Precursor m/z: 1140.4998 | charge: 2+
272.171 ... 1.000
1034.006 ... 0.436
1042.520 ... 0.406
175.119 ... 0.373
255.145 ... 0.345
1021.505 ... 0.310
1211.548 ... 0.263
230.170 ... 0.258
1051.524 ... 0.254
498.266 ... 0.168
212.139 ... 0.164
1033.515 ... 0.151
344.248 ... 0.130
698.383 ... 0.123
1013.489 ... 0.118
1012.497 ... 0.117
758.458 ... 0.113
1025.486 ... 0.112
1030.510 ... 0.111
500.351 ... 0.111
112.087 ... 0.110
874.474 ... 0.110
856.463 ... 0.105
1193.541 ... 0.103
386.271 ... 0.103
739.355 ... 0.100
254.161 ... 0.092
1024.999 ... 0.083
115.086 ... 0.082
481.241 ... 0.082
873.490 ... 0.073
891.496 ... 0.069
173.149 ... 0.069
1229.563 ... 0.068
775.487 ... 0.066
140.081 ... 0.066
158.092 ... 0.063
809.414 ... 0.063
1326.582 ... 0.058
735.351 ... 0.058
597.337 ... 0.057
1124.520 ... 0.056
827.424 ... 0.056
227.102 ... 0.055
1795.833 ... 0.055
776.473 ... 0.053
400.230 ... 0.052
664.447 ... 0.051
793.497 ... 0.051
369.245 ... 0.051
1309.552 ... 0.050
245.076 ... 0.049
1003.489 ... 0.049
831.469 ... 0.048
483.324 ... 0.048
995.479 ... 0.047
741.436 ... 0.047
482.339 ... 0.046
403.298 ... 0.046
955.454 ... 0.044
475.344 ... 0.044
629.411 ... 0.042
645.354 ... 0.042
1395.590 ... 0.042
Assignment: [TMT6plex]-RRFS[Phospho]DS[Phospho]EGEETVPEPR
Conf.: 0.98
Modifications: a TMT 6/10/11-plex tag on the N-terminus, phosphorylation on S4 and phosphorylation on S6
Chemical formula: C86[13C]4H145N26[15N]O38P2
Theoretical neutral mass: 2278.9824 Da
Bonds covered: 8 of 15
From protein: Battenin (CLN3, Q13286)
Position in protein: 9-24
Organism: Homo sapiens
Fragment matches: {"175.119": "y1", "272.171": "y2", "498.266": "y4", "597.337": "y5", "698.383": "y6", "827.424": "y7", "1013.489": "y9", "386.271": "b1", "158.092": "y1-NH3", "254.161": "y2-H2O", "255.145": "y2-NH3", "481.241": "y4-NH3", "809.414": "y7-H2O", "995.479": "y9-H2O", "1124.520": "y10-H2O", "1211.548": "y11-H3PO4", "1326.582": "y12-H3PO4", "758.458": "b4-H3PO4", "873.490": "b5-H3PO4", "227.102": "int PE", "112.087": "imm(R-NH3)", "230.170": "cleaved tag"}

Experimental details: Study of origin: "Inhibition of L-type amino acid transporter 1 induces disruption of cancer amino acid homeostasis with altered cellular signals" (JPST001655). In terms of species, the sample is from Homo sapiens. Tryptic phosphopeptides enriched by Fe(III)-IMAC, TMT 10-plex labeled, mixed, high pH C18 fractionated; nano LC-MS/MS on Q Exactive, MS2-based TMT quantitation. Sample conditions: material: biliary tract cancer cells; strain: KKU-100; time: 15 min; extract: Fe(III)-IMAC phosphopeptide enrichment. The proteins underwent trypsin digestion. These spectra were measured on Q Exactive.